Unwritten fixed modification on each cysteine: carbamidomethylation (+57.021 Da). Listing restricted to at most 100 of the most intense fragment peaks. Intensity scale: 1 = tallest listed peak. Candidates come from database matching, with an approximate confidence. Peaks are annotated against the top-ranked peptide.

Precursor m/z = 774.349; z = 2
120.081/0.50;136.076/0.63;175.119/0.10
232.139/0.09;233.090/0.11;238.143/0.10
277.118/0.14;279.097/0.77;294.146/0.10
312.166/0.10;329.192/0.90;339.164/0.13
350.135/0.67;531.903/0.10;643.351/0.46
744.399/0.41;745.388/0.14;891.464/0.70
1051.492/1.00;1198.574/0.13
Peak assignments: 120.081 is Imm-F; 136.076 is Imm-Y; 175.119 is y1; 232.139 is y2; 279.097 is b2; 312.166 is y3-NH3; 329.192 is y3; 350.135 is b3; 643.351 is y6; 744.399 is y7; 891.464 is y8; 1051.492 is y9; 1198.574 is y10
Hits:
1. YDAFCFTSNLPGR, 0.99
Cleavages seen: 9 of 12 | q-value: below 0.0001 | Protein: Hyaluronan and proteoglycan link protein 4 (Hapln4, Q80WM4)

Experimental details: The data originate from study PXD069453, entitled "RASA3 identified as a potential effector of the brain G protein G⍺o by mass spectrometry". Source species: Mus musculus. The sample: material: whole brain lysate immunoprecipitate; treatment: control IgG IP; extract: gel plug in-gel tryptic digest. For digestion, trypsin was used. Tandem mass spectra were obtained on Q Exactive Plus.